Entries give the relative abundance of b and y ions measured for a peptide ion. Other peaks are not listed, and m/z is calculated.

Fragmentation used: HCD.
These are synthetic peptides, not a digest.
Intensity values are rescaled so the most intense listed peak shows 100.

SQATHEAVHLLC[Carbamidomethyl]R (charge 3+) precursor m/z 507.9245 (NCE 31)
(175.119,15) <y1>
(216.098,50) <b2>
(287.135,10) <b3>
(335.150,8) <y2>
(349.692,28) <y5^2>
(434.745,6) <y7^2>
(448.234,27) <y3>
(481.228,19) <b9^2>
(499.266,21) <y8^2>
(537.770,3) <b10^2>
(561.318,41) <y4>
(567.795,48) <y9^2>
(618.319,36) <y10^2>
(653.838,100) <y11^2>
(698.377,26) <y5>
(725.321,7) <b7>
(797.445,9) <y6>
(824.390,15) <b8>
(868.482,14) <y7>
(997.525,10) <y8>

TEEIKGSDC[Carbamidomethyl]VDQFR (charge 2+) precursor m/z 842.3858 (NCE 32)
(175.119,16) <y1>
(231.098,41) <b2>
(322.187,5) <y2>
(360.140,94) <b3>
(450.246,23) <y3>
(473.224,17) <b4>
(565.273,8) <y4>
(606.277,39) <y10^2>
(662.819,21) <y11^2>
(727.341,15) <y12^2>
(824.372,35) <y6>
(939.399,11) <y7>
(1026.431,17) <y8>
(1083.452,100) <y9>
(1211.547,40) <y10>
(1234.526,5) <b11>
(1324.631,8) <y11>

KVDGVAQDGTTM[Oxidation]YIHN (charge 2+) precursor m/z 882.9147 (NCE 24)
(133.061,22) <y1>
(228.171,5) <b2>
(270.120,64) <y2>
(343.198,32) <b3>
(383.204,9) <y3>
(499.287,23) <b5>
(570.325,22) <b6>
(610.285,6) <b12^2>
(698.383,13) <b7>
(769.333,8) <y14^2>
(794.350,10) <y6>
(813.410,35) <b8>
(816.888,100) <b15^2>
(952.419,31) <y8>
(1067.446,13) <y9>
(1266.542,16) <y11>
(1422.632,10) <y13>
(1495.710,14) <b14>

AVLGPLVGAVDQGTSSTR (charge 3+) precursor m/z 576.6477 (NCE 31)
(171.113,74) <b2>
(175.119,10) <y1>
(276.167,2) <y2>
(284.197,14) <b3>
(341.218,17) <b4>
(363.199,14) <y3>
(368.683,4) <y7^2>
(426.196,3) <y8^2>
(438.271,17) <b5>
(450.231,42) <y4>
(475.731,2) <y9^2>
(511.249,4) <y10^2>
(539.760,1) <y11^2>
(551.278,30) <y5>
(551.355,18) <b6>
(589.294,5) <y12^2>
(608.300,100) <y6>
(645.836,2) <y13^2>
(650.424,16) <b7>
(694.362,17) <y14^2>
(707.445,23) <b8>
(722.873,6) <y15^2>
(736.358,37) <y7>
(778.482,23) <b9>
(851.385,55) <y8>
(877.551,5) <b10>
(950.454,17) <y9>
(992.578,4) <b11>
(1021.491,14) <y10>
(1078.512,61) <y11>
(1177.581,17) <y12>
(1290.665,3) <y13>

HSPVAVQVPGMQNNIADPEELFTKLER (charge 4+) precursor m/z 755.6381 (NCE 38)
(175.119,37) <y1>
(225.098,3) <b2>
(304.162,13) <y2>
(323.698,2) <y5^2>
(397.232,13) <y6^2>
(417.246,29) <y3>
(453.774,8) <y7^2>
(518.295,9) <y8^2>
(545.341,26) <y4>
(582.817,6) <y9^2>
(631.343,87) <y10^2>
(646.388,49) <y5>
(688.856,13) <y11^2>
(724.375,12) <y12^2>
(734.700,2) <y19^3>
(780.917,4) <y13^2>
(793.457,61) <y6>
(906.541,32) <y7>
(1035.583,31) <y8>
(1101.547,2) <y19^2>
(1103.567,2) <b11>
(1164.626,12) <y9>
(1261.679,100) <y10>
(1376.706,19) <y11>
(1447.743,26) <y12>
(1560.827,5) <y13>

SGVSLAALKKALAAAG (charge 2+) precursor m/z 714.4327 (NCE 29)
(145.061,10) <b2>
(147.076,31) <y2>
(218.114,20) <y3>
(244.129,84) <b3>
(289.151,26) <y4>
(331.161,87) <b4>
(444.245,50) <b5>
(457.295,5) <y10^2>
(473.272,3) <y6>
(492.814,24) <y11^2>
(513.819,10) <b11^2>
(515.282,60) <b6>
(549.356,41) <y12^2>
(570.361,28) <b12^2>
(586.320,49) <b7>
(592.872,100) <y13^2>
(601.367,44) <y7>
(605.880,54) <b13^2>
(641.398,80) <b14^2>
(642.406,19) <y14^2>
(670.917,9) <y15^2>
(676.917,82) <b15^2>
(699.404,36) <b8>
(729.462,61) <y8>
(827.499,6) <b9>
(842.546,46) <y9>
(913.583,71) <y10>
(955.594,15) <b10>
(984.620,81) <y11>
(1026.631,21) <b11>
(1097.704,21) <y12>
(1139.715,27) <b12>
(1184.736,20) <y13>
(1210.752,16) <b13>
(1281.789,3) <b14>

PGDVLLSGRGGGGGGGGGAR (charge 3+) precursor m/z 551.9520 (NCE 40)
(155.081,24) <b2>
(175.119,30) <y1>
(246.156,1) <y2>
(270.108,100) <b3>
(303.178,2) <y3>
(360.199,2) <y4>
(369.177,20) <b4>
(417.220,2) <y5>
(458.229,2) <y12^2>
(474.242,3) <y6>
(482.261,6) <b5>
(486.740,11) <y13^2>
(530.256,34) <y14^2>
(531.263,3) <y7>
(586.798,64) <y15^2>
(588.285,4) <y8>
(619.318,1) <b15^2>
(643.340,61) <y16^2>
(645.306,7) <y9>
(692.874,39) <y17^2>
(702.328,7) <y10>
(750.387,19) <y18^2>
(759.349,21) <y11>
(778.898,55) <y19^2>
(915.450,2) <y12>

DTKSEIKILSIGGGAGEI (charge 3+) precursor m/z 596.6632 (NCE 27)
(132.102,99) <y1>
(217.082,5) <b2>
(261.145,3) <y2>
(318.166,5) <y3>
(345.177,3) <b3>
(432.209,2) <b4>
(446.225,1) <y5>
(458.261,4) <b8^2>
(503.246,1) <y6>
(514.803,9) <b9^2>
(558.319,2) <b10^2>
(560.267,3) <y7>
(561.251,7) <b5>
(614.861,4) <b11^2>
(643.372,3) <b12^2>
(671.882,2) <b13^2>
(674.336,18) <b6>
(678.890,1) <y14^2>
(700.393,23) <b14^2>
(722.406,8) <y15^2>
(735.912,22) <b15^2>
(760.384,3) <y9>
(764.422,37) <b16^2>
(802.430,4) <b7>
(828.944,100) <b17^2>
(915.515,4) <b8>
(1028.599,5) <b9>
(1228.715,3) <b11>

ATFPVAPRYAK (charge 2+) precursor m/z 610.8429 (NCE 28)
(147.113,2) <y1>
(173.092,5) <b2>
(218.150,1) <y2>
(320.160,1) <b3>
(353.206,1) <y6^2>
(381.213,1) <y3>
(402.740,2) <y7^2>
(417.213,2) <b4>
(451.266,100) <y8^2>
(502.272,1) <b9^2>
(516.282,2) <b5>
(524.801,43) <y9^2>
(537.314,1) <y4>
(575.324,2) <y10^2>
(587.319,1) <b6>
(634.367,20) <y5>
(705.404,25) <y6>
(804.473,17) <y7>
(840.473,1) <b8>
(901.525,83) <y8>
(1003.536,1) <b9>
(1048.594,7) <y9>
(1074.573,2) <b10>